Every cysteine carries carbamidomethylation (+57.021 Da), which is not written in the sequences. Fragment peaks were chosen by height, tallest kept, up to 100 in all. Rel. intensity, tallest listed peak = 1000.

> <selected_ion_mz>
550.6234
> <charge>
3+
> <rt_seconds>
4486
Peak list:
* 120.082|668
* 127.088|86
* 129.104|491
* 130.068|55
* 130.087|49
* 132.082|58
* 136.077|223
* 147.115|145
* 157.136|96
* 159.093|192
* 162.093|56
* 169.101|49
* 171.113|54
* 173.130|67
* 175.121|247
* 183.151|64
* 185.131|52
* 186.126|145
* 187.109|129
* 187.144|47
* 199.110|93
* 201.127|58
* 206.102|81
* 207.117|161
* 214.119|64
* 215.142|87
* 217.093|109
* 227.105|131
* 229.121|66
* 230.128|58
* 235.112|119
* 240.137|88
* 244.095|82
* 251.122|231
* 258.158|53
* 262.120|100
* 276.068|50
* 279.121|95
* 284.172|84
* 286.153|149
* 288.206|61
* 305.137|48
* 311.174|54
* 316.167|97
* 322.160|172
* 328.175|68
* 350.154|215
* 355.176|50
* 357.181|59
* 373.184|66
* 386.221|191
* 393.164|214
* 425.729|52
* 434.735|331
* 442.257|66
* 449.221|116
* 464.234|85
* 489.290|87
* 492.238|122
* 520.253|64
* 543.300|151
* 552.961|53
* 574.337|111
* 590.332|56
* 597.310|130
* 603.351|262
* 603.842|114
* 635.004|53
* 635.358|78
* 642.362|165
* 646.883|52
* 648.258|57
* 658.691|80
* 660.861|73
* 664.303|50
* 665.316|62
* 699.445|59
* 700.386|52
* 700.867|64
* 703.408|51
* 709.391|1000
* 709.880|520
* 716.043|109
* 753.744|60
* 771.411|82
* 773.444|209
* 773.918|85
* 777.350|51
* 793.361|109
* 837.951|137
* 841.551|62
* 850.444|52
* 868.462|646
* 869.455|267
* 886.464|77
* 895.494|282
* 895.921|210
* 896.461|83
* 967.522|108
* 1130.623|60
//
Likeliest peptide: FSVWYVPEVTGTHK
Confidence: very high
Molecular formula: C79H112N18O21
Calculated monoisotopic mass: 1648.8249 Da
Precursor error: +14.2 ppm
Specificity: one end was not made by the enzyme
Residues the ladder does not order: F1-S2, V3-W4, T10-T12
Ions assigned: 120.082 is imm. F; 129.104 is y1-H2O; 130.087 is y1-NH3; 136.077 is imm. Y; 147.115 is y1; 159.093 is imm. W; 207.117 is a2; 217.093 is b2-H2O; 235.112 is b2; 284.172 is y2; 316.167 is b3-H2O; 425.729 is y8-H2O^2; 434.735 is y8^2; 449.221 is internal VWY; 520.253 is b4; 543.300 is y5; 642.362 is y6; 665.316 is b5-H2O; 771.411 is y7; 850.444 is y8-H2O; 868.462 is y8; 967.522 is y9

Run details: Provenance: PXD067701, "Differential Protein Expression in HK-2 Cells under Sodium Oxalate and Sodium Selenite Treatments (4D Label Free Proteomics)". The biological material was derived from Homo sapiens. Protein cleavage by trypsin. Acquisition details: instrument Q Exactive, fragmentation HCD.